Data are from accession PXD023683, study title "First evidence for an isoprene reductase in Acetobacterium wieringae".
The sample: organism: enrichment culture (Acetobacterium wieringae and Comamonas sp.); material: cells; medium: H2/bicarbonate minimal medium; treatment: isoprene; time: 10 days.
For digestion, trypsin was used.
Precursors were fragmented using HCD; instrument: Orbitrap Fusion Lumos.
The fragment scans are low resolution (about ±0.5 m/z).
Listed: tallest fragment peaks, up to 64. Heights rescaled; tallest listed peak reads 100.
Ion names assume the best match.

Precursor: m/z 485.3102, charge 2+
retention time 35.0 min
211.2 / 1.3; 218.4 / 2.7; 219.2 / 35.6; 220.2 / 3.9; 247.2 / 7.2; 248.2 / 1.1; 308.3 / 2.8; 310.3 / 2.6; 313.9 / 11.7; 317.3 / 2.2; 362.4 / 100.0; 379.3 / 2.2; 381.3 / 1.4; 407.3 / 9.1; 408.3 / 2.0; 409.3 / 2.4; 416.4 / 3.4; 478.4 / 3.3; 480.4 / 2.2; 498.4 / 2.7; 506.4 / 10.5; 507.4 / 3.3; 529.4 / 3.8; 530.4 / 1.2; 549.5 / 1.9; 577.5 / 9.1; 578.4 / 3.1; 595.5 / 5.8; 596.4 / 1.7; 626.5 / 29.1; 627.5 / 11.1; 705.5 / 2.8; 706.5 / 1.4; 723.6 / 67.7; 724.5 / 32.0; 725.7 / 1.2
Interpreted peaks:
y7++	362.4
y7+	723.6
a2+	219.2
y7+ iso1	724.5
y6+	626.5
y6++	313.9
y6+ iso1	627.5
b2+	247.2
y5+	529.4
y4+	416.4
y7-H2O+	705.5
y3+	317.3
y5+ iso1	530.4
First choice: FVPPLVVAK, probability 99%
Chemical formula: C49H80N10O10
Monoisotopic mass: 968.6059 Da
Mass error: -0.0 ppm
Intensity explained: 80%
Cleavages seen: 5 of 8
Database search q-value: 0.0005
Order not fixed by the main ion series: F1-V2, V7-K9